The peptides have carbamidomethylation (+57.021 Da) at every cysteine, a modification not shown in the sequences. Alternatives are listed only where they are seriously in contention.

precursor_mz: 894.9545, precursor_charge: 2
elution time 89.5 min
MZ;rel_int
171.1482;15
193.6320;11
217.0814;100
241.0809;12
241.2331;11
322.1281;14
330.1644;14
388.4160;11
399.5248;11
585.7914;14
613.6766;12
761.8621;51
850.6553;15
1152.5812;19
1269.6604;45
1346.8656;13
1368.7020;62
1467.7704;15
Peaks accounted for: 322.13 y3 +SES, 585.79 b11^2, 1269.66 b12 +V, 1368.70 b13 +V, 1467.77 b14 +V, 217.08 y2-H2O, 1152.58 b11-H2O
Sequence: ITSFSHPEIGTVVVSES
Probability: 90%
Chemical formula: C79H125N19O28
Calculated mass: 1787.8941 Da
Precursor error: +0.2 ppm
Backbone bonds with an ion: 4 of 16
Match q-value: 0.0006
Protein match: Protein rof (rof, P0AFW8)
Residues: 68-84

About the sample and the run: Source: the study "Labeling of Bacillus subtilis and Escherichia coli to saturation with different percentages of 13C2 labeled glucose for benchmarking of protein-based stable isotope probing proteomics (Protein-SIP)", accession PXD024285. Species listed for the study: Escherichia coli and Bacillus subtilis subsp. subtilis 6051-HGW. Recorded for this sample: strain: K12; material: cells; medium: M9 minimal medium with glucose; treatment: glucose-2-13C labeling; dose: 0% 13C2 glucose (natural abundance). The proteins were cleaved with trypsin. Tandem mass spectra were obtained on Q Exactive Plus by means of HCD fragmentation.